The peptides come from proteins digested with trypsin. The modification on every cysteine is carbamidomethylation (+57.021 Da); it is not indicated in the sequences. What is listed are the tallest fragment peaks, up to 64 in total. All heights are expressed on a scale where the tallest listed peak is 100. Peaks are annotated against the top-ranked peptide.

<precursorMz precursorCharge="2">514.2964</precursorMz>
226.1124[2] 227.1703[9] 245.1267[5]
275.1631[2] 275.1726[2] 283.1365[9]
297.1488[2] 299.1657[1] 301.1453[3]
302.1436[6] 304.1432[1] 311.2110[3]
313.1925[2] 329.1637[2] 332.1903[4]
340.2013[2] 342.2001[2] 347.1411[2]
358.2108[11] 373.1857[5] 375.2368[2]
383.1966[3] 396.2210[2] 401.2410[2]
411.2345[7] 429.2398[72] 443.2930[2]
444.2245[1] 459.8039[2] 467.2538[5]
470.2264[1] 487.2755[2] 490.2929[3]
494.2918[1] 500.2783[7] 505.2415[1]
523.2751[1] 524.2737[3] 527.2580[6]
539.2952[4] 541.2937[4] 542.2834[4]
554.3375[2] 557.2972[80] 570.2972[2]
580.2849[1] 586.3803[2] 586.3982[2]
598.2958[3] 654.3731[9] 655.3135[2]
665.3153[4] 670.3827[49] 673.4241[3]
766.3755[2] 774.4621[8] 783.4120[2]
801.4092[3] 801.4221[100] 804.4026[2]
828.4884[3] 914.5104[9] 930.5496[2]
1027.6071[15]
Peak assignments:
- y3, 275.1726
- y4, 332.1903
- y5, 429.2398
- y6, 500.2783
- y7, 557.2972
- y8, 670.3827
- y9, 801.4221
- y10, 914.5104
- b2, 227.1703
- b3, 358.2108
- b3-H2O, 340.2013
- int(GAPG), 283.1365
- int(MLGA), 373.1857
Possible sequences: {"IIMLGAPGAGK": 0.99}
Mods: none; Share of listed intensity explained: 70%; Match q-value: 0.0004; Observed mass: 1026.578 Da